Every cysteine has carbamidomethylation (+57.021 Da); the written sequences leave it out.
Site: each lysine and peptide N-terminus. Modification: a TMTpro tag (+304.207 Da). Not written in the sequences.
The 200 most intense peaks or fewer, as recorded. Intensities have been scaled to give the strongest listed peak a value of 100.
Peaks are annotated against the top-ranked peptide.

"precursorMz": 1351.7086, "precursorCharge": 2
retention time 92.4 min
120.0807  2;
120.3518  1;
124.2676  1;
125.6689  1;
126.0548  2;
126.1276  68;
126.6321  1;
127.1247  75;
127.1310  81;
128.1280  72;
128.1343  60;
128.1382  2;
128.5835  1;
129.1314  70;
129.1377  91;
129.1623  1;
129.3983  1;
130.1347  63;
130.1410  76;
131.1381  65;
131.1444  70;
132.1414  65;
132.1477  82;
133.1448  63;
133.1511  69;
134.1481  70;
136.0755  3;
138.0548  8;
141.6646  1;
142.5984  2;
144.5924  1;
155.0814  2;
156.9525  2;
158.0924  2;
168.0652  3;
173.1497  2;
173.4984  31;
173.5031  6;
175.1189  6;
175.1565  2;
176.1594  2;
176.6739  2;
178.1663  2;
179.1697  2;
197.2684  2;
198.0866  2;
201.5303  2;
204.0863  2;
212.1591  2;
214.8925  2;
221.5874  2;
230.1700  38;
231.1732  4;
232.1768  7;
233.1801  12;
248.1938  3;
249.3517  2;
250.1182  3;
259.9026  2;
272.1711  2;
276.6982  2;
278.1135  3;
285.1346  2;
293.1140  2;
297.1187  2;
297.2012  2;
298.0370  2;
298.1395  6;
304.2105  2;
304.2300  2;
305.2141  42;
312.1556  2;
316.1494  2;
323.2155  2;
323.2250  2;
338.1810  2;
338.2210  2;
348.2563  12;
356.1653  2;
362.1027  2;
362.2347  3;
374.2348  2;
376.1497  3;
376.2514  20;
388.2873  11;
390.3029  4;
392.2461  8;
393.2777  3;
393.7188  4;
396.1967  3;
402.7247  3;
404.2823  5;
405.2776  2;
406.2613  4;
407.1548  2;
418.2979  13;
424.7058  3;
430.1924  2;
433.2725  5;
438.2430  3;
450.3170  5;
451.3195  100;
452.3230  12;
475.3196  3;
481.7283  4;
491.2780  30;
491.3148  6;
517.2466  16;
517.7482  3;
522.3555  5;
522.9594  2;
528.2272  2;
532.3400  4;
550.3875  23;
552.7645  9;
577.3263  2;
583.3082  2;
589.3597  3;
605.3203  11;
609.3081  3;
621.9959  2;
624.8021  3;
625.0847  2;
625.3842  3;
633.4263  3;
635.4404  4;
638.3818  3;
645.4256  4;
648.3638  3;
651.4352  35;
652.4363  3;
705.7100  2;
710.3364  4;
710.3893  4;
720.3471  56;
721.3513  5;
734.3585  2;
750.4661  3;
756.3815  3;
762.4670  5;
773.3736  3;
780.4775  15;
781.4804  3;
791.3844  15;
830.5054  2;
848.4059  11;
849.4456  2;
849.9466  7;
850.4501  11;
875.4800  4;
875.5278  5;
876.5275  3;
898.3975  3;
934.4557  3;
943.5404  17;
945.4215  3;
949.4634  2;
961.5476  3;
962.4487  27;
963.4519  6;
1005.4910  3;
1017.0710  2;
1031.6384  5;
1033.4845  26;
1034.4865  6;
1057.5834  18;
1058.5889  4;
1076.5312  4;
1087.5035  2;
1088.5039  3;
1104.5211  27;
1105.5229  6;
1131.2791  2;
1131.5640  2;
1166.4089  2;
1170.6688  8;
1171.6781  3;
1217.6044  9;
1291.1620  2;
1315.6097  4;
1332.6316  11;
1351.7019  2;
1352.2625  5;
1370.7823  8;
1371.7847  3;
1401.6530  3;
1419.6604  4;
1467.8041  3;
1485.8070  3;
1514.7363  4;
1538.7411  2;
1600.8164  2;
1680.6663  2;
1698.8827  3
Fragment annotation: 451.32: y1, 129.14: reporter ion, 132.15: reporter ion, 127.13: reporter ion, 130.14: reporter ion, 127.12: reporter ion, 128.13: reporter ion, 131.14: reporter ion, 129.13: reporter ion, 134.15: reporter ion, 133.15: reporter ion, 126.13: reporter ion, 132.14: reporter ion, 131.14: reporter ion, 130.13: reporter ion, 133.14: reporter ion, 128.13: reporter ion, 720.35: b4, 305.21: intact tag, 651.44: y3, 491.28: b2, 1104.52: b9, 962.45: b7, 1033.48: b8, 550.39: y2, 376.25: b1, 1057.58: y6, 943.54: y5, 791.38: b5, 780.48: y4, 348.26: a1, 452.32: y1+i, 605.32: b3, 1332.63: b11, 848.41: b6, 1217.60: b10, 1370.78: y9, 1170.67: y7, 1034.49: b8+i, 1105.52: b9+i, 963.45: b7+i, 298.14: int IDS-18, 721.35: b4+i, 762.47: y4-18, 1419.66: b12, 1076.53: a9, 1058.59: y6+i, 1514.74: b13-18, 1315.61: b11-17, 136.08: imm Y, 945.42: b7-17, 773.37: b5-18, 1401.65: b12-18, 1171.68: y7+i, 1005.49: a8, 781.48: y4+i, 934.46: a7, 278.11: int NY, 1088.50: b9-17+i, 1485.81: y10, 250.12: int NY-28, 1467.80: y10-18, 1371.78: y9+i, 652.44: y3+i, 633.43: y3-18, 1087.50: b9-17, 577.33: a3, 1351.70: p^2, 316.15: int IDS, 407.15: int NYE, 293.11: int YE, 128.14: reporter ion
Match: ADNDAGNAAIDSLLNYETVK
Estimated confidence: 99%
Modifications: only the fixed ones
Elemental formula: C104[13C]14H190N26[15N]4O41
Precursor mass error: -1.1 ppm
Explained intensity: 79%
Bond coverage: 19 of 19
Species: Rattus norvegicus
Stretches of unproven order: none

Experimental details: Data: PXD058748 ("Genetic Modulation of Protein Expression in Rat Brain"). The specimen is from Rattus norvegicus. Sample conditions: material: whole brain. Enzymatic digestion was performed using trypsin. These are HCD spectra acquired on Orbitrap Fusion.